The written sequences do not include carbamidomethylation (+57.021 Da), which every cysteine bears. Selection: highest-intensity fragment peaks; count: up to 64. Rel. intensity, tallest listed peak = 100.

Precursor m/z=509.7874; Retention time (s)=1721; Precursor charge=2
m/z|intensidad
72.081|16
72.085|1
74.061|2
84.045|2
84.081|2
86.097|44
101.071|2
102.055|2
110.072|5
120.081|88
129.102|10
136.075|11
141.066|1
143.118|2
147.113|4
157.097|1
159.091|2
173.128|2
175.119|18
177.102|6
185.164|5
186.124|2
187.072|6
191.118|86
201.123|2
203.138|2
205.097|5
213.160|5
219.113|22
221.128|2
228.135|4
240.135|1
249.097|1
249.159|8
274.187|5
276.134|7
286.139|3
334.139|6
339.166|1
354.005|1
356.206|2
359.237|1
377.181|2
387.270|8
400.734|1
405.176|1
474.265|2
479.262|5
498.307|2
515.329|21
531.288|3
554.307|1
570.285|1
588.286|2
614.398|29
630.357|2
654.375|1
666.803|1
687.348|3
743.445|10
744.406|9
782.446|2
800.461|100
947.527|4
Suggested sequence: AFGEVQLVR
Match probability: 0.99
Runners-up: nothing close
Molecular formula: C46H75N13O13
Mass error: -0.5 ppm
Bond coverage: 8 of 8
Measured neutral mass: 1017.560 Da
Residues the ladder does not order: none
Matched peaks: 72.081 imm(V), 84.045 imm(E-H2O), 86.097 imm(L/I), 101.071 imm(Q), 102.055 imm(E), 120.081 imm(F), 175.119 y(1), 177.102 internal FG-CO, 185.164 internal LV-CO, 187.072 internal GE, 191.118 a(2), 205.097 internal FG, 213.160 internal LV, 219.113 b(2), 228.135 internal VQ, 274.187 y(2), 276.134 b(3), 286.139 internal GEV, 334.139 internal FGE, 377.181 a(4), 387.270 y(3), 400.734 y(7) 2+, 405.176 b(4), 474.265 y(8) 2+, 498.307 y(4)-NH3, 515.329 y(4), 614.398 y(5), 743.445 y(6), 782.446 y(7)-H2O, 800.461 y(7), 947.527 y(8)

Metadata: Material from Homo sapiens was analysed. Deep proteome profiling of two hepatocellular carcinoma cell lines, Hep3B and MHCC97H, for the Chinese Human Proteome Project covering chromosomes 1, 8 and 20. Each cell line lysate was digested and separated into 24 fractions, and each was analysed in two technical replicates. The sample: run type: fraction series; strain: MHCC97H; material: cells; health: hepatocellular carcinoma; method: Q Exactive, data-dependent LC-MS/MS; fraction: fraction 7. MS/MS fragmentation: HCD.